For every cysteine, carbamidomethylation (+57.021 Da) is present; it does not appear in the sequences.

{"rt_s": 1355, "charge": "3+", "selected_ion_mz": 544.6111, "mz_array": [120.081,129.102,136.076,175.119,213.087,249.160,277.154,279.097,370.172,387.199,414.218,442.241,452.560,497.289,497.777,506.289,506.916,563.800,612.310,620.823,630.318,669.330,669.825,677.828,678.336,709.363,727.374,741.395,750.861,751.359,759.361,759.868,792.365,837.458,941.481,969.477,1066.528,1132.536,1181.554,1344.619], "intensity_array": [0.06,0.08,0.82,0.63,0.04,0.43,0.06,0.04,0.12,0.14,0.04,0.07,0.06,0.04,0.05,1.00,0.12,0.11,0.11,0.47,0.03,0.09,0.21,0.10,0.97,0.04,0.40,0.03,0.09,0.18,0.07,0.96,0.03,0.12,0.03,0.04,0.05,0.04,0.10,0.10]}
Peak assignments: 175.12 is y1, 387.20 is y3, 630.32 is y6, 727.37 is y7, 442.24 is y8++, 506.29 is y9++, 563.80 is y10++, 620.82 is y11++, 414.22 is y11+++, 678.34 is y12++, 452.56 is y12+++, 759.87 is y13++, 506.92 is y13+++, 277.15 is b2, 370.17 is y3-NH3, 612.31 is y6-H2O, 709.36 is y7-H2O, 497.78 is y9-NH3++, 669.33 is y12-H2O++, 669.83 is y12-NH3++, 750.86 is y13-H2O++, 751.36 is y13-NH3++, 249.16 is a2, 213.09 is internal PD, 279.10 is internal YD, 136.08 is Y immonium
Peptide: IYDNDKRPSGVPDR (prob. 99%)
Calculated monoisotopic mass: 1630.8063 Da
Precursor error: +3.1 ppm
Share of listed intensity explained: 89%
Cleavage: one end was not made by the enzyme

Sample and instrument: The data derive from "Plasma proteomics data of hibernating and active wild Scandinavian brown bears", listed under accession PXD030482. Sample species: Ursus arctos arctos. The sample: material: blood plasma (EDTA); extract: 50K MWCO filter permeate. Protein cleavage by trypsin. Recorded with HCD fragmentation (instrument: Q Exactive HF).